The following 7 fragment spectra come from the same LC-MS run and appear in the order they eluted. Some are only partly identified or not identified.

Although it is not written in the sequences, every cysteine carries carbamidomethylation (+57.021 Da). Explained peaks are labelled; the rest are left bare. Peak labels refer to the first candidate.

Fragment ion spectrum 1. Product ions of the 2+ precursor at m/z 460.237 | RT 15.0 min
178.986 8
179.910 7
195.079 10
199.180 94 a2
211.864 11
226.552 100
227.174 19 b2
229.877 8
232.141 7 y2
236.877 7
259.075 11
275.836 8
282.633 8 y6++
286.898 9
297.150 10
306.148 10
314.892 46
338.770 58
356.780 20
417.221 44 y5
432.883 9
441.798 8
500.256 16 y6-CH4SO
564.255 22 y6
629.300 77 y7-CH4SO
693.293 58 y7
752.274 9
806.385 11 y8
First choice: IIEM[Oxidation]GGAGR
Certainty: firm, 99%
Mods: oxidation on M4 | Formula: C37H66N12O13S | Bond coverage: 5 of 8 | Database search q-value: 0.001

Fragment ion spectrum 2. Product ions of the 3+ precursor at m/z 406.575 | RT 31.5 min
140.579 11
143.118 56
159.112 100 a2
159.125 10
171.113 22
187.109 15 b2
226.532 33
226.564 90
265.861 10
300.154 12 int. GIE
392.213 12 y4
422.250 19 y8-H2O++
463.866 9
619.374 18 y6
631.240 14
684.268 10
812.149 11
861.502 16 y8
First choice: SVGIEIVKGTSK
Certainty: good, 90%
Mods: none | Formula: C53H96N14O18 | Bond coverage: 4 of 11 | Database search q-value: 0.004

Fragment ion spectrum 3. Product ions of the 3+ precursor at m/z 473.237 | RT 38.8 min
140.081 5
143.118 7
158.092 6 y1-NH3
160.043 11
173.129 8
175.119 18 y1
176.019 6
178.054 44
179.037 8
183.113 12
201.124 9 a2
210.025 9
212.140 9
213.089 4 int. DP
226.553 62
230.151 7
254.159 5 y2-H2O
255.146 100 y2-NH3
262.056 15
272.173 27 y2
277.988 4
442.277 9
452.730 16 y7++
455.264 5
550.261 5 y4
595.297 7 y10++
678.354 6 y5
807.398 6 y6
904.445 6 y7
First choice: EVGLDPEKDYPR
Certainty: firm, 99%
Mods: none | Formula: C62H96N16O22 | Bond coverage: 7 of 11 | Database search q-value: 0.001

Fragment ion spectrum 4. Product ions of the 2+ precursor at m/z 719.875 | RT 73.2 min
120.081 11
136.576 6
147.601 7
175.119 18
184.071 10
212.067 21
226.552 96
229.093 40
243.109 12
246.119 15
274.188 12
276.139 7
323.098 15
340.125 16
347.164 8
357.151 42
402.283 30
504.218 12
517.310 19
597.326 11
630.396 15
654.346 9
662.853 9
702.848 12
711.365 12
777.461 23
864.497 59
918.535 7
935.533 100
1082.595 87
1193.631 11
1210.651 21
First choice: unknown

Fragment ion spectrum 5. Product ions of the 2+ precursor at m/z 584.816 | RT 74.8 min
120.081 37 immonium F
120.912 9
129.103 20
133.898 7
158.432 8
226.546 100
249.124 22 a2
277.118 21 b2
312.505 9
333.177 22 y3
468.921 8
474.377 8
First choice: FEFVTVIKGE
Certainty: tentative, 60%

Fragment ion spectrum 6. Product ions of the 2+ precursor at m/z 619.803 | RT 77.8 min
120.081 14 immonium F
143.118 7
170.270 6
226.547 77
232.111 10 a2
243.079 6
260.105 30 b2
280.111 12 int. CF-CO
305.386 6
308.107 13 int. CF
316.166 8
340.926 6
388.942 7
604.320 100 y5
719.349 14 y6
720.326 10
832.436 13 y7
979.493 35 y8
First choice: VCFIDPFQGR
Certainty: good, 90%
Mods: only the fixed ones | Formula: C56H83N15O15S | Bond coverage: 4 of 9 | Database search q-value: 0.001

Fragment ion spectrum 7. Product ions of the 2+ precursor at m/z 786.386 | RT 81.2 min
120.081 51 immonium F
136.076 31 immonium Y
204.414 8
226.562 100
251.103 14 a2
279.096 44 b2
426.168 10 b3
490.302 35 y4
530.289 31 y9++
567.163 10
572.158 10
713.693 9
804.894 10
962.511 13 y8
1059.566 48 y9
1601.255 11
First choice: YDFSPTLEEPFVK
Certainty: good, 90%
Mods: none | Formula: C75H106N14O23 | Bond coverage: 5 of 12 | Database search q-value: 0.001

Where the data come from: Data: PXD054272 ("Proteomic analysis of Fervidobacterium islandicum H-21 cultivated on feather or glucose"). organism=Fervidobacterium islandicum. Conditions of this sample: strain: H-21; genome: CP126499. The protease used was trypsin. Analysis was carried out on Orbitrap Exploris 480.